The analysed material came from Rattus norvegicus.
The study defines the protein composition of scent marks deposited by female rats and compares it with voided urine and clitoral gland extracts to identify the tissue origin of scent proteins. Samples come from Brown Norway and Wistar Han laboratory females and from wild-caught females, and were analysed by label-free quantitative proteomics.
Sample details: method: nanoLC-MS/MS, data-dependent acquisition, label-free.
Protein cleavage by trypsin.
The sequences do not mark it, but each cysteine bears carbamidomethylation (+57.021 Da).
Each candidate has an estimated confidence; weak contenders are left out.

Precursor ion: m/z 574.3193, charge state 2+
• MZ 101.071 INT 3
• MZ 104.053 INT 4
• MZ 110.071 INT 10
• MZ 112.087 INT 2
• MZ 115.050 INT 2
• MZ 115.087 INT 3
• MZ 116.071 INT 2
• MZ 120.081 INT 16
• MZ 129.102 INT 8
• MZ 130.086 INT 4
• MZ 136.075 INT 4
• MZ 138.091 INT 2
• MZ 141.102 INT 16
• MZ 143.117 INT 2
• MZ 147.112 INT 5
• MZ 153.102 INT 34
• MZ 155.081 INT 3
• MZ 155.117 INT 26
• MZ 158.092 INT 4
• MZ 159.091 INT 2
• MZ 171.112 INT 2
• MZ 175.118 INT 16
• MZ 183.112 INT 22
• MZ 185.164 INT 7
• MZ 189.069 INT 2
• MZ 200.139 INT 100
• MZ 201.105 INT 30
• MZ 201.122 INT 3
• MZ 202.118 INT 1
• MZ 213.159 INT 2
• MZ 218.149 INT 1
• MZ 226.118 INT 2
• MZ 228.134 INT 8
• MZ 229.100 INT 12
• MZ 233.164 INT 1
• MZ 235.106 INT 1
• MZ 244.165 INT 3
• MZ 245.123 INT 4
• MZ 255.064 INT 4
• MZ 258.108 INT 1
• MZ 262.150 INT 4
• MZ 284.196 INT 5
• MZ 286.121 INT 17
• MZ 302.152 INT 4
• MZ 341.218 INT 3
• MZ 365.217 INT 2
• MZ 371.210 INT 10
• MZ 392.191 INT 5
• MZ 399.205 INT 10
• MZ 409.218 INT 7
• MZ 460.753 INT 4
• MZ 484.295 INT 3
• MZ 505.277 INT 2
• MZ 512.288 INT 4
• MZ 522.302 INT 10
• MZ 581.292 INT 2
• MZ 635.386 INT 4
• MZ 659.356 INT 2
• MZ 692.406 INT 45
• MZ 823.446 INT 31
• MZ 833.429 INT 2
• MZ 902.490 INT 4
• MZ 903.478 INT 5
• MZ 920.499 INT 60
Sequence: NIPMGLLFSR - confident
Formula: C52H86N14O13S | Precursor error: +1.8 ppm | Explained intensity: 69% | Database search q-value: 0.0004 | Precursor neutral mass: 1146.624 Da | Specificity: one end was not made by the enzyme
What each peak is:
y1 175.118
y2 262.150
y3 409.218
y4 522.302
y5 635.386
y6 692.406
y7 823.446
y8 920.499
y8++ 460.753
b2 228.134
y1-NH3 158.092
y2-NH3 245.123
y3-NH3 392.191
y4-NH3 505.277
y8-H2O 902.490
y8-NH3 903.478
a2 200.139
internal GL-CO 143.117
internal GL 171.112
internal MG 189.069
internal PM-CO 201.105
internal PM 229.100
internal FS 235.106
internal GLL 284.196
internal PMG 286.121
internal MGL 302.152
internal IPMG 399.205
internal PMGLL 512.288
internal PMGLLF 659.356
Imm-M 104.053
Imm-R-NH3 112.087
Imm-F 120.081